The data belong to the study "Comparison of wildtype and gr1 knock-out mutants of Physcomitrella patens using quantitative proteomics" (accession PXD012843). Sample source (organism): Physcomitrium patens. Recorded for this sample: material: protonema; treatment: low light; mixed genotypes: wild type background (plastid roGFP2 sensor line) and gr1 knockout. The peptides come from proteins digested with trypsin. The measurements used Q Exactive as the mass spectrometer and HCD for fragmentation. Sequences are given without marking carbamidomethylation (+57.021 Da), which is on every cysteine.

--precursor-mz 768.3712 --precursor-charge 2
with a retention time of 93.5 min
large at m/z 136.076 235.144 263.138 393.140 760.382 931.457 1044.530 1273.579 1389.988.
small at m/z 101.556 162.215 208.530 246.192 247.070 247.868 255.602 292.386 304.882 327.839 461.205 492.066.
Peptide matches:
- VYNDLGNIEQNEK: 0.90
Formula: C65H102N18O25; Bonds covered: 4 of 12; Neutral mass: 1534.728 Da; Termini: one end was not made by the enzyme
Peaks accounted for: y6 at 760.382, y8 at 931.457, y9 at 1044.530, b2 at 263.138, a2 at 235.144, YND internal at 393.140, Imm-Y at 136.076